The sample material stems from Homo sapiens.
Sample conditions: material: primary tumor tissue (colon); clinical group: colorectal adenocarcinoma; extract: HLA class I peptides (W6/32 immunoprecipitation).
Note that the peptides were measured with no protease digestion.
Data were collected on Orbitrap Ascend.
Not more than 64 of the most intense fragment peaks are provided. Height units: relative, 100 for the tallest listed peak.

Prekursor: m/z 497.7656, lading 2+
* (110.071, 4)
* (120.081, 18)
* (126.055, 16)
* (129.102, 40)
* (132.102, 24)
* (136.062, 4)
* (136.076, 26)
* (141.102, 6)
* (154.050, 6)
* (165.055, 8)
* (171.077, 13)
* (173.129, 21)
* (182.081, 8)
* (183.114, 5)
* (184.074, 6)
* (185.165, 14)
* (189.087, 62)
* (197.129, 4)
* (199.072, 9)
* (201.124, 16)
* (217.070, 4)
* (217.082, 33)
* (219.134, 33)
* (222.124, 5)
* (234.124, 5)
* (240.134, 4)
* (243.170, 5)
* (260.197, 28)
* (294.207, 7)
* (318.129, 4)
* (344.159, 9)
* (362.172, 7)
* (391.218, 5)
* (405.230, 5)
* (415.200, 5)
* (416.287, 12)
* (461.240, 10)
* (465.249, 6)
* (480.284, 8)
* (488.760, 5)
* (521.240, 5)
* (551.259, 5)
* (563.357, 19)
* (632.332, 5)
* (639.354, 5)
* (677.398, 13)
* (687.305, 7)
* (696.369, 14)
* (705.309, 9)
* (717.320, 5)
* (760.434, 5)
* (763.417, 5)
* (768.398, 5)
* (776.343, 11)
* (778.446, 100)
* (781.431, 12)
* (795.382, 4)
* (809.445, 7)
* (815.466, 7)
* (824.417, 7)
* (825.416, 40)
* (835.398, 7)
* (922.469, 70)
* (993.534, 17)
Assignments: F immonium (120.081), y1 (132.102), a2 (189.087), b2-18 (199.072), b2 (217.082), y2-17 (243.170), y2 (260.197), b3 (318.129), y4 (416.287), precursor-18^2+ (488.760), y5 (563.357), y6 (677.398), b7-18 (717.320), y7-18 (760.434), y7 (778.446)
Possible peptides:
1) SETNFGVKL (0.99)
Mods: none
Matched intensity: 38%
Bonds covered: 6 of 8
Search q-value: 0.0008
Source protein: NHS-like protein 2 (NHSL2, Q5HYW2)
Protein positions: 801-809
Protein's organism: Homo sapiens
Residues the ladder does not order: S1-E2, G6-V7